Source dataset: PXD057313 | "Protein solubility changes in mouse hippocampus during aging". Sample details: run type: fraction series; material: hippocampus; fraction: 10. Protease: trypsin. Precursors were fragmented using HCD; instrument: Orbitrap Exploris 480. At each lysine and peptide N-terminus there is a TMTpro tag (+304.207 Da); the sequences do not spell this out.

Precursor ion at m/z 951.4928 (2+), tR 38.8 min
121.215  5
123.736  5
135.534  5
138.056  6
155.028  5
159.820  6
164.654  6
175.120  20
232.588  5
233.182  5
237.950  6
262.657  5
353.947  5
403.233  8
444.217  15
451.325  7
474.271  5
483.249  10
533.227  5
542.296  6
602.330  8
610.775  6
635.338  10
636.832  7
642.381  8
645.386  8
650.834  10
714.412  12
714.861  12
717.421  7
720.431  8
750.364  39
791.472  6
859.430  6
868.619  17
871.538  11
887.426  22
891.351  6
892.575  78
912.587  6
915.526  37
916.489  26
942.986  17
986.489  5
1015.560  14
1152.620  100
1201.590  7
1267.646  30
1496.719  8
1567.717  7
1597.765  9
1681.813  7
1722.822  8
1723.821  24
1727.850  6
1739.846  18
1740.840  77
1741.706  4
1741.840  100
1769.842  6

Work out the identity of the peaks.
175.120 (y1), 403.233 (y3), 474.271 (y4), 602.330 (y5), 916.489 (y8), 1015.560 (y9), 1152.620 (y10), 1267.646 (y11), 1496.719 (y13), 635.338 (b3), 750.364 (b4), 887.426 (b5), 986.489 (b6), 1201.590 (b8), 650.834 (b9^2+), 714.861 (b10^2+), 1727.850 (b13), 859.430 (a5), 942.986 (prec-17^2+)

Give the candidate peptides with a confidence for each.
1. TNDDHVSQVQAVER (confidence 99%)